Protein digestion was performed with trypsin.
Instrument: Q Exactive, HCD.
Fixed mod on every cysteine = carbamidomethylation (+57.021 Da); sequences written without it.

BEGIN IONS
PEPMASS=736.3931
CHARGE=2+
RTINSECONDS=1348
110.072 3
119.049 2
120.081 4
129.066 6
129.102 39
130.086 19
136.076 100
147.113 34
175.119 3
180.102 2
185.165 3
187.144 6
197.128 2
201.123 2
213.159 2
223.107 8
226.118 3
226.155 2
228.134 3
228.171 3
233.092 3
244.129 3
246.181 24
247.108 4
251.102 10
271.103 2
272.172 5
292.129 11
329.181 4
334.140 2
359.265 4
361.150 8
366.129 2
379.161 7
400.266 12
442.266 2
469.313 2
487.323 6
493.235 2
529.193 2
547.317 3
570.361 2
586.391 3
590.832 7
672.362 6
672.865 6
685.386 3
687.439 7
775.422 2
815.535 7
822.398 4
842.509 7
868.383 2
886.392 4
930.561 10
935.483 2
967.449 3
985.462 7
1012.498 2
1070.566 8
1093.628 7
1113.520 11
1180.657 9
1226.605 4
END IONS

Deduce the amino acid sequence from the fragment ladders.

At charge 2+, a precursor m/z of 736.3931 gives a neutral mass of 1470.772 Da.

Series: y; read from: C-terminus; start: water plus a proton (19.018):
y1 147.113: +128.095 = K
y2 246.181: +99.068 = V
y3 359.265: +113.084 = L/I
y4 487.323: +128.058 = Q
y5 586.391: +99.068 = V
y6 687.439: +101.048 = T
y7 815.535: +128.096 = K
y8 930.561: +115.026 = D
y9 1093.628: +163.067 = Y
y10 1180.657: +87.029 = S
Remainder from the last y ion to MH+: 291.12 = a gap (could be Q + Y, in either order)

Stepping through the b ions from the N-terminus, beginning from a proton (1.007):
b 129.066: +128.059 = a gap (could be Q, or A + G, in either order)
b 292.129: +163.063 = Y
b 379.161: +87.032 = S
b 886.392: +507.231 = an unread stretch
b 985.462: +99.070 = V
b 1113.520: +128.058 = Q
b 1226.605: +113.085 = L/I
Spacing between the final b ion and MH+ minus water: 227.16 = a gap (could be K + V, in either order)

From these steps alone: <128.059>YSYDKTVQLVK. Mass does not tell L from I, so L stands for either.

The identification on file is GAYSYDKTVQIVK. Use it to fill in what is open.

GA accounts for the 128.059 gap (calc. 128.059).
Whole peptide: calculated 1470.772 Da, measured 1470.772.

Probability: 0.99
Ion assignments:
147.113  y1
246.181  y2
359.265  y3
487.323  y4
586.391  y5
687.439  y6
815.535  y7
930.561  y8
1093.628  y9
547.317  y9²⁺
1180.657  y10
590.832  y10²⁺
672.362  y11²⁺
129.066  b2
292.129  b3
379.161  b4
886.392  b8
985.462  b9
493.235  b9²⁺
1113.520  b10
1226.605  b11
129.102  y1-H2O
130.086  y1-NH3
228.171  y2-H2O
469.313  y4-H2O
361.150  b4-H2O
868.383  b8-H2O
967.449  b9-H2O
185.165  IV-CO internal
201.123  TV internal
213.159  IV internal
223.107  YS-CO internal
228.134  VQ internal
233.092  YS-H2O internal
244.129  DK internal
251.102  YS internal
329.181  TVQ internal
366.129  SYD internal
442.266  TVQI internal
529.193  YSYD internal
136.076  immonium Y
672.865  y11²⁺ M+1